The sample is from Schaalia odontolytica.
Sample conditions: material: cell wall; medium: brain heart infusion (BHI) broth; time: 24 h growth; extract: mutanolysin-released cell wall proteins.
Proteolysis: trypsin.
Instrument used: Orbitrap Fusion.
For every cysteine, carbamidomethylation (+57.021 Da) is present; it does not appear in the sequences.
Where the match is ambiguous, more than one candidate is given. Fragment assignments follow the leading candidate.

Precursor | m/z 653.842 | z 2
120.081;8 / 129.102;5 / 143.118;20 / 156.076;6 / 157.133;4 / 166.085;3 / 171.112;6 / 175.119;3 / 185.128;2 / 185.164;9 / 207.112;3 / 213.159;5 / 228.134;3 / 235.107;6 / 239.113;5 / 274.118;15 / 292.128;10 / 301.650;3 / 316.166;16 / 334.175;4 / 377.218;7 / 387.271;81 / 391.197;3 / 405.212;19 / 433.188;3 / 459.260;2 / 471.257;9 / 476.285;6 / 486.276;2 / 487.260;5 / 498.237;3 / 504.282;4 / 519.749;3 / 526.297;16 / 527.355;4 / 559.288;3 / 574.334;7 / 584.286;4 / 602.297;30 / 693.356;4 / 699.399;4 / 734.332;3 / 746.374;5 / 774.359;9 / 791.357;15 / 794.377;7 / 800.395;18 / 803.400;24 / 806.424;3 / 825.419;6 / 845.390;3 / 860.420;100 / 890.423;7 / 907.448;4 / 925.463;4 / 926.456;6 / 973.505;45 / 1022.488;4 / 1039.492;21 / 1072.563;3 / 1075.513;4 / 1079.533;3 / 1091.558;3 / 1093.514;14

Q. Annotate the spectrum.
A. y10 (860.42), y11 (973.51), y9 (803.40), b3-H2O (316.17), immonium F (120.08), y6 (574.33), b2 (235.11), a5 (476.29), y11++ (487.26), y8 (746.37), b5 (504.28), b3 (334.18), a2 (207.11), y1 (175.12), y12 (1072.56), internal IGG (228.13)

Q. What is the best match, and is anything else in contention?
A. FSVIGGGDSAAAVR (secure, 99%)

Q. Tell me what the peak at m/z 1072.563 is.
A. The identity of the m/z 1072.563 peak is y12: the last 12 residues (VIGGGDSAAAVR), charge 1+.